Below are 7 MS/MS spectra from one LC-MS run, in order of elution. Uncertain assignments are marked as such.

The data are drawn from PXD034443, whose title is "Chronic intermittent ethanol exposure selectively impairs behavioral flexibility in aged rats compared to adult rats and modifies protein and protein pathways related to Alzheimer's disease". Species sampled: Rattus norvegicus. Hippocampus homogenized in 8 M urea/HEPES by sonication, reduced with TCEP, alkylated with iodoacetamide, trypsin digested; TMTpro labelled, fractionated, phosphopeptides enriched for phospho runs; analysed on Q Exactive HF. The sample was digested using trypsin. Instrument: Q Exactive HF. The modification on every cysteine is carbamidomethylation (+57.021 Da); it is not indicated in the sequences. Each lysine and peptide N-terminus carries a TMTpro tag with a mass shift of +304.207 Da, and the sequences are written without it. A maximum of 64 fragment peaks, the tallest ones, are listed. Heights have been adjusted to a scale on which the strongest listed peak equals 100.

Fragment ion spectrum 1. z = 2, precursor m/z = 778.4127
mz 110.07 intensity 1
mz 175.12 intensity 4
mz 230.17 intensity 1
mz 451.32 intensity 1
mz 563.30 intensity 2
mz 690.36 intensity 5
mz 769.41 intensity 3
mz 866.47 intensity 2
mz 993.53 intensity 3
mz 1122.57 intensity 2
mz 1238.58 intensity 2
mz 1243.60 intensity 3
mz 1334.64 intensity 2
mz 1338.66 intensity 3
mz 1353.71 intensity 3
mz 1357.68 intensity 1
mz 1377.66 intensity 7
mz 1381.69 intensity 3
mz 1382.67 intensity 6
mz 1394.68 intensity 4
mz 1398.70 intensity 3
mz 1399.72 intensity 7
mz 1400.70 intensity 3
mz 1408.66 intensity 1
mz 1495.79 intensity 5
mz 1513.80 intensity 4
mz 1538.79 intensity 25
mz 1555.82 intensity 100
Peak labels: 1555.82 parent, 690.36 y6, 175.12 y1, 993.53 y8, 769.41 parent-H2O++, 1353.71 a9, 1381.69 b9, 1122.57 y9, 563.30 b2, 866.47 b4
Possible peptides:
1. EEFRPSAPYR (confidence 90%)
Molecular formula: C64[13C]7H107N17[15N]2O20; Backbone bonds with an ion: 4 of 9; Measured neutral mass: 1554.811 Da

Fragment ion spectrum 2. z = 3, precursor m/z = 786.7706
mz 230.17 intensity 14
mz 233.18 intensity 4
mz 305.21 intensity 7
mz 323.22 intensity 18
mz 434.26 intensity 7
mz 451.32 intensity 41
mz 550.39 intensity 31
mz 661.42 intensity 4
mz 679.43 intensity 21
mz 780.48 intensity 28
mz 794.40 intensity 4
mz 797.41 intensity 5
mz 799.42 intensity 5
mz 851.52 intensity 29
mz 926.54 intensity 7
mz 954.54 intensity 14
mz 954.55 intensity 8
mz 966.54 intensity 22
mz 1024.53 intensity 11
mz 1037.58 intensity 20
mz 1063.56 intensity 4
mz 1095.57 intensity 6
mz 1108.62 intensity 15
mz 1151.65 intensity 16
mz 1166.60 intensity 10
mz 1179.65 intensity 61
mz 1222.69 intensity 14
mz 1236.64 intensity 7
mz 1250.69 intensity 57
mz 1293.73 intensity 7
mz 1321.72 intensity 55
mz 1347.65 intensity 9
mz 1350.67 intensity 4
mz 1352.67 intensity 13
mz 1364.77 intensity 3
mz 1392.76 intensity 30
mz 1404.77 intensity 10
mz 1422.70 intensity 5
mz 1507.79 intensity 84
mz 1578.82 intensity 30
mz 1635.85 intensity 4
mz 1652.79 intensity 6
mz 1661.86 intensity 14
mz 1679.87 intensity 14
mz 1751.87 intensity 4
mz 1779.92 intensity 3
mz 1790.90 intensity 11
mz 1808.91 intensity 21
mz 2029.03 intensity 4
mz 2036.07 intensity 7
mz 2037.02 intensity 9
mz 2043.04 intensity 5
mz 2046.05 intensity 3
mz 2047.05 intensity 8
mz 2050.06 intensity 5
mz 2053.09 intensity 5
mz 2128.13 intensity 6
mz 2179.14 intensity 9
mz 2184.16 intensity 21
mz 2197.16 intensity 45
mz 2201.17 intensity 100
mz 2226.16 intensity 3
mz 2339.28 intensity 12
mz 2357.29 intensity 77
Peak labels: 1179.65 b8, 1250.69 b9, 451.32 y1, 550.39 y2, 1808.91 b14, 1151.65 a8, 1108.62 b7, 1222.69 a9, 1790.90 b14-H2O, 305.21 tag ion
Possible peptides:
1. ATM(+15.99)QTVRAADTNEVVK (confidence 60%)
2. ATM(+15.99)QTVRAADTNVEVK (confidence 30%)
Measured neutral mass: 2357.290 Da

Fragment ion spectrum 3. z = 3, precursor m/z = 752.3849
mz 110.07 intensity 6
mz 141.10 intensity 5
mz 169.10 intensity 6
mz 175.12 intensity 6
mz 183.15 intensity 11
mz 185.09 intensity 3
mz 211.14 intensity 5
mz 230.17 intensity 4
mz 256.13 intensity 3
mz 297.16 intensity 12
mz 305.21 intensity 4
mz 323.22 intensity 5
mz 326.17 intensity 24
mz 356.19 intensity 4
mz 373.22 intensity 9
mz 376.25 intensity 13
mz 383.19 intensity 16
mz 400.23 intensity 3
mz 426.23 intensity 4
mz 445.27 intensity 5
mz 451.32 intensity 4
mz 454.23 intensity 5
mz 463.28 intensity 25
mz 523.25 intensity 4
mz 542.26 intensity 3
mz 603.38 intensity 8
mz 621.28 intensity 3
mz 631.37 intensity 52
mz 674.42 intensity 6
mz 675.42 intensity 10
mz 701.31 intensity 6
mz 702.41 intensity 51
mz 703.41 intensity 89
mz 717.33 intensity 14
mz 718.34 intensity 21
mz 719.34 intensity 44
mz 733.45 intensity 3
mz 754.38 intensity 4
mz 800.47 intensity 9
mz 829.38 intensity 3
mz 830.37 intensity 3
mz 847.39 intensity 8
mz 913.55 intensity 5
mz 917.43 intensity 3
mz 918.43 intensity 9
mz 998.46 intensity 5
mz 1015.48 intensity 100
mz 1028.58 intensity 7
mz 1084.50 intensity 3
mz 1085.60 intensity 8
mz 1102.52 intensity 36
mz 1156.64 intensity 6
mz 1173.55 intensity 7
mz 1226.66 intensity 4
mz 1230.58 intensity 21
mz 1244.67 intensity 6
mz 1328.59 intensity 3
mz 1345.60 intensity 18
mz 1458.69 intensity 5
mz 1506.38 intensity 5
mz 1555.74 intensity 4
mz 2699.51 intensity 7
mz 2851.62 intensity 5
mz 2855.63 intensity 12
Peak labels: 631.37 b4, 702.41 b5, 463.28 b2, 326.17 int(PLD), 383.19 int(PLDG), 717.33 y6, 376.25 b1, 297.16 int(PAQ), 373.22 y3, 603.38 a4, 674.42 a5, 175.12 y1, 445.27 b2-H2O, 454.23 int(PLDGA), 356.19 y3-NH3, 305.21 tag ion, 256.13 int(SPA)
Possible peptides:
1. ASPAAPLDGASPAQPSCPTR (confidence 90%)
Molecular formula: C89[13C]7H156N26[15N]2O32S; Backbone bonds with an ion: 7 of 19; Measured neutral mass: 2254.133 Da

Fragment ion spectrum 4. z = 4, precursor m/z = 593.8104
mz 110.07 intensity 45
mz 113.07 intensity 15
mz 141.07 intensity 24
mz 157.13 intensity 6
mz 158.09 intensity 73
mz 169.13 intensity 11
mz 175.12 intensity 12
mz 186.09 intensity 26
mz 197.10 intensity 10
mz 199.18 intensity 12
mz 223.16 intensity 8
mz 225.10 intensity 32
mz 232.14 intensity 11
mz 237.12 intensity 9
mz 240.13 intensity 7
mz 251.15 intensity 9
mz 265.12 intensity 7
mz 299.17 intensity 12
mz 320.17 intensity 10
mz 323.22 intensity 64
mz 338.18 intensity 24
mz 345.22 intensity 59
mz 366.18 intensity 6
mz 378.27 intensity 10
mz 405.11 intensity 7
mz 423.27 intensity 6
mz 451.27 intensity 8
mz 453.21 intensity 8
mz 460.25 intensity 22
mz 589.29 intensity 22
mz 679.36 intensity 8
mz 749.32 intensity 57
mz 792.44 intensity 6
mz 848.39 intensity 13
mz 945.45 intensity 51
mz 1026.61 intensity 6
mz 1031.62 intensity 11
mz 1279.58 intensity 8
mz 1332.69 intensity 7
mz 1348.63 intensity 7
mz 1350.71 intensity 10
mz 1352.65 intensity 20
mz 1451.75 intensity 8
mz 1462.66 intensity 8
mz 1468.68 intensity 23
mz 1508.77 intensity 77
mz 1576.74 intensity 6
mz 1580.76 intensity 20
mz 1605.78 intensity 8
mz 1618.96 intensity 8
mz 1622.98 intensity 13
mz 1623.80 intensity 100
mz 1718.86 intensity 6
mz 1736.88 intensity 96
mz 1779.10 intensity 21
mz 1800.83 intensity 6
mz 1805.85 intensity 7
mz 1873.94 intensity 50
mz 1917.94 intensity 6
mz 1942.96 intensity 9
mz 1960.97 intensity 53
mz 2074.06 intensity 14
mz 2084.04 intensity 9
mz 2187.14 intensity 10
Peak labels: 158.09 y1-NH3, 345.22 y3, 749.32 y6, 945.45 y8, 110.07 imm(H), 338.18 int(ISH), 589.29 y5, 460.25 y4, 848.39 y7, 175.12 y1, 232.14 y2, 320.17 int(ISH-H2O), 451.27 int(LISH), 453.21 int(SHLD), 405.11 int(CED), 366.18 int(HLD)
Possible peptides:
1. NALISHLDGTTPVCEDIGR (confidence 90%)
Molecular formula: C94[13C]7H167N27[15N]2O34S; Backbone bonds with an ion: 8 of 18; Measured neutral mass: 2371.212 Da

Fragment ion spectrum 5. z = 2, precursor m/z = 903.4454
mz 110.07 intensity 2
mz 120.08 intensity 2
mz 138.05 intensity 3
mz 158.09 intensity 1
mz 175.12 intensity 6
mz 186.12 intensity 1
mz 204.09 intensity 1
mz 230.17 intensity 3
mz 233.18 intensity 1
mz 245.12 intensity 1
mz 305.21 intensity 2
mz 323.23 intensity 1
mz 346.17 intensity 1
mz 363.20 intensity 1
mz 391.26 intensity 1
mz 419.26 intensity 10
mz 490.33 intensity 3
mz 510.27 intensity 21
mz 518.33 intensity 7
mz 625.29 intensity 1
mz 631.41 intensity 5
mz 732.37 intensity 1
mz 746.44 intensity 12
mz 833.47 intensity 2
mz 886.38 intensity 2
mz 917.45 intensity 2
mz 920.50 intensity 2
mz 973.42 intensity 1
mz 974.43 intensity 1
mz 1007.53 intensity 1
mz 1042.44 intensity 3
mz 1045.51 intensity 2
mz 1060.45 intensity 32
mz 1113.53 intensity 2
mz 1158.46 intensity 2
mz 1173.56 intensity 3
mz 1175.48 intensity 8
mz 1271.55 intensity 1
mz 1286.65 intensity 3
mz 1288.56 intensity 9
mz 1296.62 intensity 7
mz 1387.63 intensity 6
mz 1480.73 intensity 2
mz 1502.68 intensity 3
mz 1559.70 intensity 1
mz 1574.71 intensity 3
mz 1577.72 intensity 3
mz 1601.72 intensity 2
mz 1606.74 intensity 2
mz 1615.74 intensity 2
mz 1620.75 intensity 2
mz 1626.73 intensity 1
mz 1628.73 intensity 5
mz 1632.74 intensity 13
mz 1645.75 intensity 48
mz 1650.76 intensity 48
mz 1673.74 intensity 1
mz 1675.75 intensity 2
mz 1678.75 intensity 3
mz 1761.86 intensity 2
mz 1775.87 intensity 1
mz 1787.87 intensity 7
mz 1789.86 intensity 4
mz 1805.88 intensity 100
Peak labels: 1805.88 parent, 1060.45 y10, 510.27 y4, 746.44 b4, 419.26 b1, 1288.56 y12, 1175.48 y11, 1296.62 b10, 518.33 b2, 175.12 y1, 1387.63 y13, 631.41 b3, 490.33 a2, 1042.44 y10-H2O, 305.21 tag ion, 833.47 b5, 920.50 b6, 886.38 y8, 1158.46 y11-NH3, 120.08 imm(F), 158.09 y1-NH3, 363.20 y3, 245.12 y2-NH3, 973.42 y9, 1007.53 b7, 391.26 a1, 625.29 y5, 346.17 y3-NH3
Possible peptides:
1. NVLDSSSSSDFTSR (confidence 99%)
Molecular formula: C68[13C]7H121N19[15N]2O30; Backbone bonds with an ion: 11 of 13; Measured neutral mass: 1804.876 Da

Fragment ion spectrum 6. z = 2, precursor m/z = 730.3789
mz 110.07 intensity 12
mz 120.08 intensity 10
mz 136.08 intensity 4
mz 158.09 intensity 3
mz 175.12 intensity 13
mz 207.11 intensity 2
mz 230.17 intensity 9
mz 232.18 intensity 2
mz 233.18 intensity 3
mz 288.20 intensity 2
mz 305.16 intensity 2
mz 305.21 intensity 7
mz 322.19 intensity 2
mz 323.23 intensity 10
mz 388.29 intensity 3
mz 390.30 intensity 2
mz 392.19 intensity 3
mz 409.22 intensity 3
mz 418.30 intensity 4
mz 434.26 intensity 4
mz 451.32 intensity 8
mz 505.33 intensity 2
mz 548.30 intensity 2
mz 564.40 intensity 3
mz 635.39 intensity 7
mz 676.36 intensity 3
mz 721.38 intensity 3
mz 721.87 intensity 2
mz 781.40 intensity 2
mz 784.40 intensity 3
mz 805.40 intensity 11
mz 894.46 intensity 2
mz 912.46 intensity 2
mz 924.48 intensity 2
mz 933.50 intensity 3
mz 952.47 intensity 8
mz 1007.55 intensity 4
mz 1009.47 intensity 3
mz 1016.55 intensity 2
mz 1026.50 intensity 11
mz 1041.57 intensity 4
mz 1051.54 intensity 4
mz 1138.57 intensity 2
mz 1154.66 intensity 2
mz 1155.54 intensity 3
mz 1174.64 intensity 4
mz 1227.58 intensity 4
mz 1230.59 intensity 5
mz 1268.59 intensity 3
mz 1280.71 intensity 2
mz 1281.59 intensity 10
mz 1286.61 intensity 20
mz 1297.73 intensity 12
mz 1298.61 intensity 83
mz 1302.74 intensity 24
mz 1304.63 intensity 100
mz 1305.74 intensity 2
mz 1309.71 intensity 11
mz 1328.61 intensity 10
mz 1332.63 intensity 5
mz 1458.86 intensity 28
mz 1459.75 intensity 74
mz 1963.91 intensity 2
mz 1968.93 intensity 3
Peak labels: 1459.75 parent, 175.12 y1, 1026.50 y8, 805.40 b4, 120.08 imm(F), 952.47 b5, 305.21 tag ion, 434.26 b1, 1051.54 b6, 676.36 b3, 409.22 y3, 1009.47 y8-NH3, 158.09 y1-NH3, 784.40 y6, 392.19 y3-NH3, 721.87 parent-NH3++, 305.16 y2-NH3, 1138.57 b7, 912.46 y7, 924.48 a5, 548.30 b2, 322.19 y2
Possible peptides:
1. ENQEFVSFR (confidence 99%)
Molecular formula: C59[13C]7H99N15[15N]2O20; Backbone bonds with an ion: 8 of 8; Measured neutral mass: 1458.743 Da

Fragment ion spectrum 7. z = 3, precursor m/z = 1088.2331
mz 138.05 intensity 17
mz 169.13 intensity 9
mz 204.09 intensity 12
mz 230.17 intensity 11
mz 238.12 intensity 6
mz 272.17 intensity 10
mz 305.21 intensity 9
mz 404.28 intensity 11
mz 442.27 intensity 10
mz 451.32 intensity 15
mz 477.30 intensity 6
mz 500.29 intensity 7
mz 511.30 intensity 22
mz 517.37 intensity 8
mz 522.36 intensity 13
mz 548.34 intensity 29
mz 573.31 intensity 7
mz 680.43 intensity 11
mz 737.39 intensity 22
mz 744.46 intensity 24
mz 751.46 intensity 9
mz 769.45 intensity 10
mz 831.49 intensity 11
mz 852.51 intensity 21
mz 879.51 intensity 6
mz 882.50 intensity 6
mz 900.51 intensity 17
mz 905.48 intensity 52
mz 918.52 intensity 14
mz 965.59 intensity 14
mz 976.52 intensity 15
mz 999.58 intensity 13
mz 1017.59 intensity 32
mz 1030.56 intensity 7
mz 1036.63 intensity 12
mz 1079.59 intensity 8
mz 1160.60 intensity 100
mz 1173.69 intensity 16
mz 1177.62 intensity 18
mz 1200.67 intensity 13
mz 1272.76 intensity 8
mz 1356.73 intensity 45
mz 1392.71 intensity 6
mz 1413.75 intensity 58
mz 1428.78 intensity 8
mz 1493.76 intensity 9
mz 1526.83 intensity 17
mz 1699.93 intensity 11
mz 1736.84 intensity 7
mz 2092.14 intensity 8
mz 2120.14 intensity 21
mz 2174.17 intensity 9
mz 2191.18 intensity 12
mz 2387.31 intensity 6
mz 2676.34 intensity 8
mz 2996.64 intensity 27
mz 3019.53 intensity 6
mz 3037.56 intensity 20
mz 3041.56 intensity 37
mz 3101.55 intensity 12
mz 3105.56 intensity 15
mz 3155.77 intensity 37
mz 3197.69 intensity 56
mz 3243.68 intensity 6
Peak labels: 1160.60 y12, 1413.75 y15, 905.48 y9, 1356.73 y14, 1017.59 b8, 548.34 b3, 744.46 b5, 737.39 y7, 511.30 y5, 1177.62 b9, 900.51 b7-H2O, 1526.83 y16, 976.52 y10, 918.52 b7, 999.58 b8-H2O, 831.49 b6, 272.17 y2, 305.21 tag ion, 1493.76 b12, 1392.71 b11, 477.30 b2
Possible peptides:
1. ATAPVSSVCSQTNGALGPVPSAPAPEPAAPR selected as M+1 (confidence 90%)
Molecular formula: C134[13C]7H230N38[15N]2O46S; Backbone bonds with an ion: 18 of 30; Measured neutral mass: 3261.677 Da (M+1 peak)